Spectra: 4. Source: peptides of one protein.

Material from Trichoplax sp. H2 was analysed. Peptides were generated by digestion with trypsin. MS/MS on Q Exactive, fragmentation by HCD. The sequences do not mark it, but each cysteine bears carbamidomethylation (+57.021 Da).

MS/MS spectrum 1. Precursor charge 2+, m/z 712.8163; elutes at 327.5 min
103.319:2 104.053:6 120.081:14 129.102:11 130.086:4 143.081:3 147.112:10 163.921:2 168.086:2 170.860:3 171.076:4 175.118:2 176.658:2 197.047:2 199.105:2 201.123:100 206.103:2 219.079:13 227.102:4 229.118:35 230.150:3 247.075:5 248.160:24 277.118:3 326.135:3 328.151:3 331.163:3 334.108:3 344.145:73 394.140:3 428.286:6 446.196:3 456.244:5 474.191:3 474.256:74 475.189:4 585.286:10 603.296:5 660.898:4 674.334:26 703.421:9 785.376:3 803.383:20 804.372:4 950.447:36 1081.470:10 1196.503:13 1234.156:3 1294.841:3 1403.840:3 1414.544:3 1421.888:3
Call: DLDMFEAEPETK 99%
Ion assignments: 104.053 [imm. M]; 120.081 [imm. F]; 129.102 [y(1)-H2O]; 130.086 [y(1)-NH3]; 147.112 [y(1)]; 201.123 [a(2)]; 219.079 [internal DM-CO]; 227.102 [internal EP]; 229.118 [b(2)]; 230.150 [y(2)-H2O]; 247.075 [internal DM]; 248.160 [y(2)]; 277.118 [internal FE]; 326.135 [b(3)-H2O]; 328.151 [internal PET]; 344.145 [b(3)]; 394.140 [internal DMF]; 456.244 [y(4)-H2O]; 474.256 [y(4)]; 475.189 [b(4)]; 585.286 [y(5)-H2O]; 603.296 [y(5)]; 674.334 [y(6)]; 785.376 [y(7)-H2O]; 803.383 [y(7)]; 950.447 [y(8)]; 1196.503 [y(10)]

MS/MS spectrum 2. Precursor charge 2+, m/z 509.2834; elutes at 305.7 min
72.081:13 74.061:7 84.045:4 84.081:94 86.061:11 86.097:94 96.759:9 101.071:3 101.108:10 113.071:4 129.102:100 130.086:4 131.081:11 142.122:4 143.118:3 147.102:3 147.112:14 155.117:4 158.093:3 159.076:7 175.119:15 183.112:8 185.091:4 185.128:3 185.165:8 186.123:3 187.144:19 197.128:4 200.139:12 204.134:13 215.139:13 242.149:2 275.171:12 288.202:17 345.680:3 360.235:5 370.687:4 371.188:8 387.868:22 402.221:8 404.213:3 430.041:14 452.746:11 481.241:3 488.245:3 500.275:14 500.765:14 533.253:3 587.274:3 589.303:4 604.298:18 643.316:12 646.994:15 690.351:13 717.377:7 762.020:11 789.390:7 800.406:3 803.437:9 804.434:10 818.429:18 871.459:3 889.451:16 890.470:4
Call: KATLAEEAGK 99%
Ion assignments: 74.061 [imm. T]; 84.045 [imm. E-H2O]; 84.081 [imm. K-NH3]; 86.097 [imm. L/I]; 101.108 [a(1)]; 129.102 [y(1)-H2O]; 130.086 [y(1)-NH3]; 147.112 [y(1)]; 183.112 [b(2)-NH3]; 186.123 [y(2)-H2O]; 200.139 [b(2)]; 204.134 [y(2)]; 275.171 [y(3)]; 404.213 [y(4)]; 500.275 [precursor-H2O++]; 500.765 [precursor-NH3++]; 533.253 [y(5)]; 604.298 [y(6)]; 717.377 [y(7)]; 800.406 [y(8)-H2O]; 818.429 [y(8)]

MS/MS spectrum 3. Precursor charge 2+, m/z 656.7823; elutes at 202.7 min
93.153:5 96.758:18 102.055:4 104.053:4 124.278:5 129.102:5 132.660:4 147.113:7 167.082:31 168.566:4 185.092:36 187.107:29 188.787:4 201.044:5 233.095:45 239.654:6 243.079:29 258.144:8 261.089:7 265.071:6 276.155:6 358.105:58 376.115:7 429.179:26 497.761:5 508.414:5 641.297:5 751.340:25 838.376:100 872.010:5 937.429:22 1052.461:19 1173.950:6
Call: EMDVSSDSSVEK 99%
Ion assignments: 102.055 [a(1)]; 104.053 [imm. M]; 129.102 [y(1)-H2O]; 147.113 [y(1)]; 187.107 [internal VS]; 233.095 [a(2)]; 243.079 [b(2)-H2O]; 258.144 [y(2)-H2O]; 261.089 [b(2)]; 276.155 [y(2)]; 358.105 [b(3)-H2O]; 376.115 [b(3)]; 751.340 [y(7)]; 838.376 [y(8)]; 937.429 [y(9)]; 1052.461 [y(10)]

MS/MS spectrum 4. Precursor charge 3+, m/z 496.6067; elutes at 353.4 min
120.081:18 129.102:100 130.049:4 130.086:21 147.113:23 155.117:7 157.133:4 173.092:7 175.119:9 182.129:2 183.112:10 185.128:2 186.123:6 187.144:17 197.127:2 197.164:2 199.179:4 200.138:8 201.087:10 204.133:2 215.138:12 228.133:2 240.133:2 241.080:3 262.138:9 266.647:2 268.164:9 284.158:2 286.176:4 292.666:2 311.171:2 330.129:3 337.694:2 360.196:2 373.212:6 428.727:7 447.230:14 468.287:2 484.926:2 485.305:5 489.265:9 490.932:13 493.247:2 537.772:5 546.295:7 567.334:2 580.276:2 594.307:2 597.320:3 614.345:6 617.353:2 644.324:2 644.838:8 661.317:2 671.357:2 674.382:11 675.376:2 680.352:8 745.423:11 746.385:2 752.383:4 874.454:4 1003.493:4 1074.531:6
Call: KATLAEEAGKNLDK 99%
Ion assignments: 129.102 [y(1)-H2O]; 130.086 [y(1)-NH3]; 147.113 [y(1)]; 157.133 [internal LA-CO]; 173.092 [internal AT]; 182.129 [b(2)-H2O]; 183.112 [b(2)-NH3]; 185.128 [internal LA]; 186.123 [internal GK]; 187.144 [internal TL-CO]; 197.127 [internal TL-H2O]; 200.138 [b(2)]; 201.087 [internal AE]; 215.138 [internal TL]; 228.133 [internal NL]; 262.138 [y(2)]; 268.164 [internal ATL-H2O]; 284.158 [b(3)-NH3]; 286.176 [internal ATL]; 330.129 [internal AEE]; 337.694 [y(6)++]; 373.212 [y(7)++]; 428.727 [y(8)-H2O++]; 468.287 [b(5)-NH3]; 485.305 [b(5)]; 489.265 [y(4)]; 490.932 [precursor-NH3+++]; 493.247 [y(9)-H2O++]; 537.772 [y(10)++]; 594.307 [y(11)++]; 597.320 [b(6)-NH3]; 614.345 [b(6)]; 617.353 [y(5)]; 644.838 [y(12)++]; 671.357 [b(13)++]; 674.382 [y(6)]; 680.352 [y(13)++]; 745.423 [y(7)]; 874.454 [y(8)]; 1003.493 [y(9)]; 1074.531 [y(10)]

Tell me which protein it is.
Retinol dehydrogenase 8 (TRIADDRAFT_63470, B3RJC7, Trichoplax adhaerens).

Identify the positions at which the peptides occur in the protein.
KATLAEEAGK (40-49), KATLAEEAGKNLDK (40-53), EMDVSSDSSVEK (59-70), DLDMFEAEPETK (202-213).

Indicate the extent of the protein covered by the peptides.
Sequence coverage is 13% (38 of 292 residues).